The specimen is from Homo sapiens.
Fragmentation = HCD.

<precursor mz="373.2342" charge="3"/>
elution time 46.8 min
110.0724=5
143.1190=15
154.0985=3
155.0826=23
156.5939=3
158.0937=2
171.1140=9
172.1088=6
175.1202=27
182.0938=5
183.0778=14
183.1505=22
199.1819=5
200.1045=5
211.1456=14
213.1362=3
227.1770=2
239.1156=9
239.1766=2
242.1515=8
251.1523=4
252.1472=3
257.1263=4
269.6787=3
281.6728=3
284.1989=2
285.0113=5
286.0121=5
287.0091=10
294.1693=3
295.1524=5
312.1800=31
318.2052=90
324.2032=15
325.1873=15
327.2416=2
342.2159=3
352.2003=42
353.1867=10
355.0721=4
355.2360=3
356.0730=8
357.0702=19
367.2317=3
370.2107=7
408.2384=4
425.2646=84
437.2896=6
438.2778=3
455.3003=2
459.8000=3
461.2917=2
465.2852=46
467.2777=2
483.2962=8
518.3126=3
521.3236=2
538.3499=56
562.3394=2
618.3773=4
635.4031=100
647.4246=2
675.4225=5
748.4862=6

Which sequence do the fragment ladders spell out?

The precursor m/z of 373.2342 at charge 3+ translates to a neutral mass of 1116.681 Da.

The y ladder begins at 19.018 (water plus a proton) and is read from the C-terminus:
y1 175.1202: +156.1024 = R
y2 312.1800: +137.0598 = H
y3 425.2646: +113.0846 = L/I
y4 538.3499: +113.0853 = L/I
y5 635.4031: +97.0532 = P
y6 748.4862: +113.0831 = L/I
From the last y ion up to MH+: 369.20 = an unresolved gap

The b series goes from the N-terminus, and its starting value is a proton (1.007):
b2 200.1045: +199.0972 = a gap that may be A + Q (this step gives no order)
b3 257.1263: +57.0218 = G
b4 370.2107: +113.0844 = L/I
b5 483.2962: +113.0855 = L/I

The steps fix <gap 199.0972>GLLPLLHR, where a mass stands for residues that they leave open. Any L could be I.

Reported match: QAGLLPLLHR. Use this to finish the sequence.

199.0972: QA, 199.096 by calculation
The peptide's calculated mass is 1116.677 Da.

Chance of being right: 99%
Marked peaks:
110.0724: imm. H
143.1190: int GL-CO
156.5939: y2²⁺
158.0937: y1-NH3
171.1140: int GL
172.1088: a2
175.1202: y1
182.0938: b2-H2O
183.0778: b2-NH3
183.1505: int LP-CO
199.1819: int LL-CO
200.1045: b2
211.1456: int LP
213.1362: y3²⁺
227.1770: int LL
239.1156: b3-H2O
242.1515: int AGL
251.1523: int LH
257.1263: b3
269.6787: y4²⁺
284.1989: int GLL
294.1693: y2-H2O
295.1524: y2-NH3
312.1800: y2
318.2052: y5²⁺
342.2159: a4
352.2003: b4-H2O
353.1867: b4-NH3
355.2360: int AGLL
367.2317: prec-H2O³⁺
370.2107: b4
408.2384: y3-NH3
425.2646: y3
455.3003: a5
459.8000: y8²⁺
461.2917: int PLLH
465.2852: b5-H2O
483.2962: b5
521.3236: y4-NH3
538.3499: y4
562.3394: b6-H2O
618.3773: y5-NH3
635.4031: y5
675.4225: b7-H2O
748.4862: y6